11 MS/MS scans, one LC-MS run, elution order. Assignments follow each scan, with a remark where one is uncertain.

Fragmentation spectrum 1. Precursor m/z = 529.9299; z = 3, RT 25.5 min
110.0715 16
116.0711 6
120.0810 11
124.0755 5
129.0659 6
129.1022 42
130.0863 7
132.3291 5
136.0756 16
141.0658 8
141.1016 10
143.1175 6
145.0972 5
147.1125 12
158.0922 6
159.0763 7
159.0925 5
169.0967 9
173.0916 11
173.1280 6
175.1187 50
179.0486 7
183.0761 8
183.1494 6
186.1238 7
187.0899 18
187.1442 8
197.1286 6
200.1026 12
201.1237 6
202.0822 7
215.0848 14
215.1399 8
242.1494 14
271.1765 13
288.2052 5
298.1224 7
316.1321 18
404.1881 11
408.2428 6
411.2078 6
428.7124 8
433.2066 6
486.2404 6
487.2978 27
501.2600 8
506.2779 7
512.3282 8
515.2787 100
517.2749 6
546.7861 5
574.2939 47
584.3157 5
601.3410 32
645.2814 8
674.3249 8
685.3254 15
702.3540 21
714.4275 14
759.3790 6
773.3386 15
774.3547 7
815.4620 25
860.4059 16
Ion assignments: 175.1187 = y1, 574.2939 = y5, 702.3540 = y6, 773.3386 = b6, 685.3254 = y6-NH3, 404.1881 = y3, 645.2814 = b5, 158.0922 = y1-NH3, 517.2749 = y4
Call: [Carbamidomethyl]-SNEKEQLQGLNDR
Confidence in the match: 0.30
Also possible: SNEK[Carbamidomethyl]EQLQGLNDR 0.25; SNEKE[Carbamidomethyl]QLQGLNDR 0.10; SNE[Carbamidomethyl]KEQLQGLNDR 0.10
Localization is not certain.

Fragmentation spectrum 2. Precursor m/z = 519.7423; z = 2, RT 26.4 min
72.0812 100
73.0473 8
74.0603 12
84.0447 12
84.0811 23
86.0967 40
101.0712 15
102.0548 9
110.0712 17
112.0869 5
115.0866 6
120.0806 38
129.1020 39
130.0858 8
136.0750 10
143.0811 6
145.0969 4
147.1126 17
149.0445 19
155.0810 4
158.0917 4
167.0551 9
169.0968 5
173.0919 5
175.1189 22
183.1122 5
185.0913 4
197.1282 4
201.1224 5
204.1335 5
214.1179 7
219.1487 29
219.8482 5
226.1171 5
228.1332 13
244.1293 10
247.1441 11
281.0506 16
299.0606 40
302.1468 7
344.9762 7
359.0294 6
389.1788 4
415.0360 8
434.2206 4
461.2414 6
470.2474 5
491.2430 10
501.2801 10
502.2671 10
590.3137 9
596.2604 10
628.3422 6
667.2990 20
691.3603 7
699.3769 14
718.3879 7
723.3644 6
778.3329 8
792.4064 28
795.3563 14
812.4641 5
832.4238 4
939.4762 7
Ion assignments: 72.0812 = immonium V, 120.0806 = immonium F, 175.1189 = y1, 667.2990 = y5, 101.0712 = immonium Q, 795.3563 = y6, 84.0447 = immonium Q-NH3, 244.1293 = b3, 596.2604 = y4, 778.3329 = y6-NH3, 226.1171 = b3-H2O, 112.0869 = immonium R-NH3, 158.0917 = y1-NH3
Call: SGVQAC[Carbamidomethyl]FNR
Confidence in the match: 0.75
Also possible: n/a

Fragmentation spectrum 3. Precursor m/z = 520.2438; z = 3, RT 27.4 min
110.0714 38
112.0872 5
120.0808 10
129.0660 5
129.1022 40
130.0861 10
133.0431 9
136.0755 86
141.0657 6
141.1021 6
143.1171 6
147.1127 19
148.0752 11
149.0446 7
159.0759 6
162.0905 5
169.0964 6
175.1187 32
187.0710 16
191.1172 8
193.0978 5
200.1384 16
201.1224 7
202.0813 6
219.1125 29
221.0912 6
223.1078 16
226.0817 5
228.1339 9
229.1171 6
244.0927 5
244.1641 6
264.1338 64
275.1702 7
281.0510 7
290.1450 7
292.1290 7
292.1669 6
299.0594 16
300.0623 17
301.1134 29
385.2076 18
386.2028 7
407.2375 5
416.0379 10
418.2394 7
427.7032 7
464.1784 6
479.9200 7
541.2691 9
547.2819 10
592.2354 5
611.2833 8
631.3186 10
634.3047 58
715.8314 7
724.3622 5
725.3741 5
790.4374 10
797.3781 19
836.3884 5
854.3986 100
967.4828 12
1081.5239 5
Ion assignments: 854.3986 = y7, 136.0755 = immonium Y, 264.1338 = a2, 175.1187 = y1, 301.1134 = int GEN, 797.3781 = y6, 187.0710 = int GE, 200.1384 = int NI-CO, 967.4828 = y8, 547.2819 = y4, 228.1339 = int NI, 541.2691 = y9²⁺, 715.8314 = y12²⁺, 290.1450 = y2, 418.2394 = y3, 427.7032 = y7²⁺, 292.1290 = b2, 221.0912 = int YG, 159.0759 = int GE-CO, 464.1784 = int YGEN, 129.0660 = b1, 1081.5239 = y9, 836.3884 = y7-H2O, 244.0927 = int EN, 112.0872 = immonium R-NH3, 592.2354 = b5, 193.0978 = int YG-CO, 226.0817 = int EN-H2O
Call: [Carbamidomethyl]-AYGENIGYSEKDR
Confidence in the match: 0.85
Also possible: n/a
Modified residues: carbamidomethylation on the N-terminus
Theoretical neutral mass: 1557.7060 Da
Bonds covered: 10 of 12

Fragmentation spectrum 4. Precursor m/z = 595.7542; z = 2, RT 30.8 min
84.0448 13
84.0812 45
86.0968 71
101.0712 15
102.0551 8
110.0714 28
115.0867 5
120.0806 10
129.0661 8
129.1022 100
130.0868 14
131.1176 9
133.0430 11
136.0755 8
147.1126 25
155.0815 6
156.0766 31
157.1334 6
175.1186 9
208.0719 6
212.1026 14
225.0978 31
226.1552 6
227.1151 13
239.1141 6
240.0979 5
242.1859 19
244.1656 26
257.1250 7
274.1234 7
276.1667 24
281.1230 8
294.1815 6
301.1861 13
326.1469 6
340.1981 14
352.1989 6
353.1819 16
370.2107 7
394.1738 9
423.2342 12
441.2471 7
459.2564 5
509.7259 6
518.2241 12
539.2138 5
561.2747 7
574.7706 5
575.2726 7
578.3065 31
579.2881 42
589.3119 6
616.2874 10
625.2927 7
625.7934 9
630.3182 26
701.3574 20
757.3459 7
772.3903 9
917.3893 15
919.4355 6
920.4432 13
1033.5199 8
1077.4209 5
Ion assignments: 129.1022 = y1-H2O, 86.0968 = immonium L/I, 84.0812 = immonium K-NH3, 147.1126 = y1, 917.3893 = y7, 130.0868 = y1-NH3, 133.0430 = immonium C(cam), 394.1738 = y3, 136.0755 = immonium Y, 274.1234 = b2, 539.2138 = y8²⁺, 1077.4209 = y8
Call: IC[Carbamidomethyl]C[Carbamidomethyl]YSISC[Carbamidomethyl]K
Confidence in the match: 0.80
Also possible: n/a

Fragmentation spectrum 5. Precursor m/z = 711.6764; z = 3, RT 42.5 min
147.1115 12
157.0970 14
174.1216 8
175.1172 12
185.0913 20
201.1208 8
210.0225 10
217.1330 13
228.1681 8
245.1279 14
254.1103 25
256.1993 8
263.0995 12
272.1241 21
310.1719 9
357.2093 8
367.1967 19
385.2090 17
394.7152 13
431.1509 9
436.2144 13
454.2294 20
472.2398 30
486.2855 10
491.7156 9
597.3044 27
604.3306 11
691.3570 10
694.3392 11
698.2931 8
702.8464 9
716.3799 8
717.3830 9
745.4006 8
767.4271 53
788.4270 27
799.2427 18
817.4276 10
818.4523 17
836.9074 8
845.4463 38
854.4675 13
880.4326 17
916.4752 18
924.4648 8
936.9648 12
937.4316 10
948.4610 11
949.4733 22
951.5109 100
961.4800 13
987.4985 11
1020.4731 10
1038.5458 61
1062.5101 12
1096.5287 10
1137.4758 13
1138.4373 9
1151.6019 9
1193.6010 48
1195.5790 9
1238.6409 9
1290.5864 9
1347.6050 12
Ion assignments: 472.2398 = y8-H2O²⁺, 157.0970 = b1, 961.4800 = y8, 1062.5101 = y9, 147.1115 = y1, 937.4316 = b16²⁺, 491.7156 = b8-H2O²⁺, 745.4006 = y6
Call: [Carbamidomethyl]-VQAQHDYTATDTDELQLK
Confidence in the match: 0.40
Also possible: n/a

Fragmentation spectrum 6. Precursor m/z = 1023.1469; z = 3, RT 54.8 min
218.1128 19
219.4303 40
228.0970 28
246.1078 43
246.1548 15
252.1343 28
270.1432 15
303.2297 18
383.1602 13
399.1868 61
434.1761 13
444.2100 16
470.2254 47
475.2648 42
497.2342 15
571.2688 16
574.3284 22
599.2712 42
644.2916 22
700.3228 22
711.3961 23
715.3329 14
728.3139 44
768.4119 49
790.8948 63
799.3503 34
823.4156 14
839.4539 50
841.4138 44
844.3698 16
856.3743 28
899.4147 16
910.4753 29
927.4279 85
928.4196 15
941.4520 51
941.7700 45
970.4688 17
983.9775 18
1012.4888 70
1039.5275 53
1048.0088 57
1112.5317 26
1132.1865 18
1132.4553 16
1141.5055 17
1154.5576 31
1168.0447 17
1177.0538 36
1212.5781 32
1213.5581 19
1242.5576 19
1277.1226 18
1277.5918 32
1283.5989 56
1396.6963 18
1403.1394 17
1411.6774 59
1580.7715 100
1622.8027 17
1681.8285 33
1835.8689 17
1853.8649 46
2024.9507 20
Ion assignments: 1580.7715 = y15, 927.4279 = y18²⁺, 1012.4888 = y20²⁺, 790.8948 = y15²⁺, 399.1868 = int PTAE, 1411.6774 = y28²⁺, 1048.0088 = y21²⁺, 1283.5989 = y12, 1039.5275 = y10, 839.4539 = y8, 768.4119 = y7, 470.2254 = int PTAEA, 1853.8649 = y18, 841.4138 = y16²⁺, 246.1078 = b2, 475.2648 = y4, 599.2712 = int PTAEAE, 1177.0538 = y23²⁺, 1681.8285 = y16, 1212.5781 = y24²⁺, 1154.5576 = y11, 910.4753 = y9, 228.0970 = b2-H2O, 252.1343 = int PTA-H2O, 1112.5317 = y22²⁺, 711.3961 = y6, 574.3284 = y5, 644.2916 = b6, 218.1128 = a2, 1396.6963 = y13, 983.9775 = y19²⁺, 1168.0447 = y23-H2O²⁺, 1835.8689 = y18-H2O, 1403.1394 = b28-NH3²⁺, 444.2100 = b4, 844.3698 = b8, 497.2342 = b5-H2O, 246.1548 = y2, 270.1432 = int PTA, 715.3329 = b7
Call: [Carbamidomethyl]-STPTAEAEEAGIGDTPSLEDEAAGHVTQAR
Confidence in the match: 0.65
Also possible: n/a

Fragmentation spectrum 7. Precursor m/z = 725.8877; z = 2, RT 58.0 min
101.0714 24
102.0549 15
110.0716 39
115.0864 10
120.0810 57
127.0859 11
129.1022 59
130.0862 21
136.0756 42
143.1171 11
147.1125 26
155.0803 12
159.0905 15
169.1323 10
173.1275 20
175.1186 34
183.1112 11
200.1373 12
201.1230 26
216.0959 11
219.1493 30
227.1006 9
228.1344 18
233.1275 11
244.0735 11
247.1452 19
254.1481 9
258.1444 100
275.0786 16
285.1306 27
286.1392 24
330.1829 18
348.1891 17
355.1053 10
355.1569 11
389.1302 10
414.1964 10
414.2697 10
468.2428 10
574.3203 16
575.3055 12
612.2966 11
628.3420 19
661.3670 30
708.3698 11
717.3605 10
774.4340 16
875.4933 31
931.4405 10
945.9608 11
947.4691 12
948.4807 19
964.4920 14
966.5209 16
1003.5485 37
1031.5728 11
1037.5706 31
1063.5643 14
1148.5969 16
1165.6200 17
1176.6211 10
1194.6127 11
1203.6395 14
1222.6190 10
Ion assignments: 258.1444 = a2, 129.1022 = y1-H2O, 110.0716 = immonium H, 1037.5706 = y9, 147.1125 = y1, 286.1392 = b2, 101.0714 = immonium Q, 130.0862 = y1-NH3, 1165.6200 = y10, 1148.5969 = y10-NH3, 102.0549 = immonium E, 414.1964 = b3
Call: [Carbamidomethyl]-DLQANVEHLVQK
Confidence in the match: 0.20
Also possible: D[Carbamidomethyl]LQANVEHLVQK 0.10
Localization is not certain.

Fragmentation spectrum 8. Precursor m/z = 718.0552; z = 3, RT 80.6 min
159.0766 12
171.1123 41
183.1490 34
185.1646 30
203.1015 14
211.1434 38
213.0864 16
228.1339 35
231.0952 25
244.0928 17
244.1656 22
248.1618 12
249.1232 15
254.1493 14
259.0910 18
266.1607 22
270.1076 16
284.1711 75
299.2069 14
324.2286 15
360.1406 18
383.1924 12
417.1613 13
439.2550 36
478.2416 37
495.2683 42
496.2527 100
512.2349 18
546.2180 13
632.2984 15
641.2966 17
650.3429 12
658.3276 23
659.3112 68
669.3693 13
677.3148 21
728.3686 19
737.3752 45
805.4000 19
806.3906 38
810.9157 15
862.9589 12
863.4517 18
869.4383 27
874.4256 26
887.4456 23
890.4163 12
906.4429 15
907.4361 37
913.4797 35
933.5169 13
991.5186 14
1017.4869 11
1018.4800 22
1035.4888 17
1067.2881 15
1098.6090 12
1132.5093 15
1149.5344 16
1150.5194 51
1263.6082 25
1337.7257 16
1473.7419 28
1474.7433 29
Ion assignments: 171.1123 = b2, 913.4797 = y17²⁺, 228.1339 = b3, 1018.4800 = b11-NH3, 1337.7257 = y12, 810.9157 = y15-NH3²⁺, 991.5186 = y19²⁺, 669.3693 = y12²⁺, 933.5169 = y8, 248.1618 = y2, 862.9589 = y16²⁺, 1017.4869 = b11-H2O
Call: VAGVTSSNVGYLAHAIHQVTK
Confidence in the match: 0.90
Also possible: n/a
Modified residues: none
Theoretical neutral mass: 2151.1437 Da
Bonds covered: 7 of 20

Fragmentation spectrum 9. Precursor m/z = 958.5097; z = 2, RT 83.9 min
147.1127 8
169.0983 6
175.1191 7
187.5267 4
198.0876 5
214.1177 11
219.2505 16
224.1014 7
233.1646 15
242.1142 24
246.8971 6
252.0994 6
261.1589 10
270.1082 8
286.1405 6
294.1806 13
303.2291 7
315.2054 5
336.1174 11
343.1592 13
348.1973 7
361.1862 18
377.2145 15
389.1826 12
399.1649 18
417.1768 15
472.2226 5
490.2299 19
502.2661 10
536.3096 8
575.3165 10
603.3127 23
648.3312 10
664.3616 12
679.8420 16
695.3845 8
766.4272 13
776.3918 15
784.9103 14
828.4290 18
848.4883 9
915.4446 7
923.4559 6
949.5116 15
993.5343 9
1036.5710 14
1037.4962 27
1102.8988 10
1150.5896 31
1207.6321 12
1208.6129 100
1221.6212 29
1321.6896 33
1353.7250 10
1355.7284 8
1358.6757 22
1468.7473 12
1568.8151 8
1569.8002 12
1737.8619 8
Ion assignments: 1150.5896 = y11, 1221.6212 = y12, 1037.4962 = y10, 1358.6757 = y13, 828.4290 = y16²⁺, 679.8420 = y13²⁺, 377.2145 = y3, 233.1646 = a2, 949.5116 = parent-H2O²⁺, 776.3918 = y8, 784.9103 = y15²⁺, 766.4272 = b7, 343.1592 = int IGGD, 261.1589 = b2, 993.5343 = b9, 695.3845 = b6, 1568.8151 = y15, 175.1191 = y1, 348.1973 = b3, 923.4559 = y9
Call: LFSPLHALNFGIGGDTTR
Confidence in the match: 0.99
Also possible: n/a
Modified residues: none
Theoretical neutral mass: 1914.9952 Da
Bonds covered: 10 of 17

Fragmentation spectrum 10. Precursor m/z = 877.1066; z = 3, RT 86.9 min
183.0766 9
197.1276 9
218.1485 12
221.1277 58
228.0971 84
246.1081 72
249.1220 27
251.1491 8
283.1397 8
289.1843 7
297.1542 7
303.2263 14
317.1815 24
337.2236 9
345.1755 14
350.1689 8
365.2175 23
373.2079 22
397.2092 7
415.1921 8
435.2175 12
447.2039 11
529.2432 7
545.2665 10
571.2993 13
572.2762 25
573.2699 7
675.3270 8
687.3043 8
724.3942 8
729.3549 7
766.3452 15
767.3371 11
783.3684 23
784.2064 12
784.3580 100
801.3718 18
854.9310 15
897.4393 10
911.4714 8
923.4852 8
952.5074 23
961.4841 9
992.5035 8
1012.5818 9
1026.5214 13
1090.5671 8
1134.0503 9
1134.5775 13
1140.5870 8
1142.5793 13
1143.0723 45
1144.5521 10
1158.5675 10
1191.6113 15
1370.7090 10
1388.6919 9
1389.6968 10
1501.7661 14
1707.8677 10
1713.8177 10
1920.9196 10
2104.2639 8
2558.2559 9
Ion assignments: 784.3580 = y7, 228.0971 = b3-H2O, 246.1081 = b3, 1143.0723 = y20²⁺, 572.2762 = y5, 317.1815 = a4, 365.2175 = int AVPP, 766.3452 = y7-H2O, 345.1755 = b4, 435.2175 = y4, 767.3371 = y7-NH3, 1920.9196 = y16, 897.4393 = y8, 1134.0503 = y20-H2O²⁺, 687.3043 = y6
Call: SSAVPPGLPVYLDLC[Carbamidomethyl]YIPN[Deamidated]HSNSK
Confidence in the match: 0.90
Also possible: n/a
Modified residues: carbamidomethylation on C15 and deamidation on N19
Theoretical neutral mass: 2628.2894 Da
Bonds covered: 8 of 23

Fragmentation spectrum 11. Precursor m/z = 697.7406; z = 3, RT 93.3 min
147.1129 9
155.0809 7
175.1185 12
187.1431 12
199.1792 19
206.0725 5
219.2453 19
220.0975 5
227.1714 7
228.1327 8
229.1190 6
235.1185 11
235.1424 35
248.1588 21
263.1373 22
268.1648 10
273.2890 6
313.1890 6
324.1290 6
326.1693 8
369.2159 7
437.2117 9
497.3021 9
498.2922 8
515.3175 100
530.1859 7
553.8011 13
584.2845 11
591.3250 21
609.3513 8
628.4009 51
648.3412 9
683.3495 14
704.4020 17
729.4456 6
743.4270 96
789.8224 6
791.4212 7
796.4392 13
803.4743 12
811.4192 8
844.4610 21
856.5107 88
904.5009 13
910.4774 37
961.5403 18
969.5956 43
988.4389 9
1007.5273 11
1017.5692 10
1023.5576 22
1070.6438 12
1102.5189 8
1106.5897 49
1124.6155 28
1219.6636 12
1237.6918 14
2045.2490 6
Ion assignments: 856.5107 = y8-H2O, 591.3250 = y5, 961.5403 = y9, 704.4020 = y6, 904.5009 = b8, 803.4743 = y7, 175.1185 = y1, 1017.5692 = b9, 609.3513 = b11²⁺, 791.4212 = b7
Call: [Carbamidomethyl]-VLGHVNNILISAVLPTAFR
Confidence in the match: 0.30
Also possible: VLGH[Carbamidomethyl]VNNILISAVLPTAFR 0.30
Localization is not certain.

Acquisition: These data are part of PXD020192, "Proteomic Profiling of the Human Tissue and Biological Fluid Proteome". Species of origin: Homo sapiens. Pulverized frozen autopsy tissue extracted with 0.2% RapiGest in ammonium bicarbonate, pooled by tissue type, reduced with DTT, alkylated with iodoacetamide, trypsin digested; label-free LC-MS/MS on Q Exactive HF-X. Proteolytic enzyme: trypsin. Peptides were fragmented with HCD.